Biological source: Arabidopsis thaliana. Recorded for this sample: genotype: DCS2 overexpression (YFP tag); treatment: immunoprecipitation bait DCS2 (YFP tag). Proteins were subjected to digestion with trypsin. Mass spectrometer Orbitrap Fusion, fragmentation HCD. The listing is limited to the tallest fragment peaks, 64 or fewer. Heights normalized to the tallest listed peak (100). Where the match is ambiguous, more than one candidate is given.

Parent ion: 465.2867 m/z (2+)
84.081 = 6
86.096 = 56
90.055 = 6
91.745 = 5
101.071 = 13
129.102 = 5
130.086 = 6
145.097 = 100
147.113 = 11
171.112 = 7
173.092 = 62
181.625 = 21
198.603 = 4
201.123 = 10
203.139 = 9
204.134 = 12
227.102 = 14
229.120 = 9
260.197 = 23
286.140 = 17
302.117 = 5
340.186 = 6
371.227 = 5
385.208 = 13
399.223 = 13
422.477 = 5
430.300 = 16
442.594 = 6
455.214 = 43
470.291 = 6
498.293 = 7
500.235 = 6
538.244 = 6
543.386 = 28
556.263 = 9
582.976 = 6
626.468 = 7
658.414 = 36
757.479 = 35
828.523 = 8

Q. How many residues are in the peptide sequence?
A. The peptide has 9 residues.

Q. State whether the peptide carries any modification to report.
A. No reportable modification.

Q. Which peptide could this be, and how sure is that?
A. TAVDIGILK
Estimated probability: 99%

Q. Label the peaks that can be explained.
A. {"imm(K-NH3)": 84.08, "imm(L/I)": 86.10, "y(1)-H2O": 129.10, "y(1)-NH3": 130.09, "a(2)": 145.10, "y(1)": 147.11, "AV internal": 171.11, "b(2)": 173.09, "DI-CO internal": 201.12, "DI internal": 229.12, "y(2)": 260.20, "AVD internal": 286.14, "VDIG internal": 385.21, "AVDI internal": 399.22, "y(4)": 430.30, "y(5)": 543.39, "y(6)": 658.41, "y(7)": 757.48, "y(8)": 828.52}

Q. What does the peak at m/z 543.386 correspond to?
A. m/z 543.386 corresponds to y(5), i.e. the last 5 residues (IGILK), charge 1+.